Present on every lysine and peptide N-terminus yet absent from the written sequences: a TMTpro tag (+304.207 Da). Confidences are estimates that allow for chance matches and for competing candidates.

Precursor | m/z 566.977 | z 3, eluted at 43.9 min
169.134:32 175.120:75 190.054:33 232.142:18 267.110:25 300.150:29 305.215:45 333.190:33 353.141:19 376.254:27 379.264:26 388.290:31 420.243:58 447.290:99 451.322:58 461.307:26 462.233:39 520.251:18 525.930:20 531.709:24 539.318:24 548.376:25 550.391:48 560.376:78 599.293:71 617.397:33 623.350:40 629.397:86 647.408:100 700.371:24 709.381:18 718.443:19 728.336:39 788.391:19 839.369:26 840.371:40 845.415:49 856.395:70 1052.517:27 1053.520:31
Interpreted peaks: 175.12 y1 +R | 232.14 y2 +G | 333.19 y3 +T | 462.23 y4 +E | 599.29 y5 +H | 300.15 y5²⁺ | 728.34 y6 +E | 856.40 y7 +Q | 1052.52 y9 +PV | 376.25 b1 +A | 447.29 b2 +A | 560.38 b3 +L | 647.41 b4 +S | 839.37 y7-NH3 | 629.40 b4-H2O | 267.11 internal EH | 305.22 tag ion | 1053.52 y9+i
Peptide candidates:
1. AALSPVQEHETGR (confidence 0.99)
Mods: only the fixed ones; Protein's organism: Mus musculus; Neutral mass: 1697.909 Da

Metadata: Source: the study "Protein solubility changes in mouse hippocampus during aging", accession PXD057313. This sample is of Mus musculus origin. Conditions of this sample: run type: fraction series; material: hippocampus; fraction: 34. Protease used: trypsin. Data were collected with HCD fragmentation on Orbitrap Exploris 480.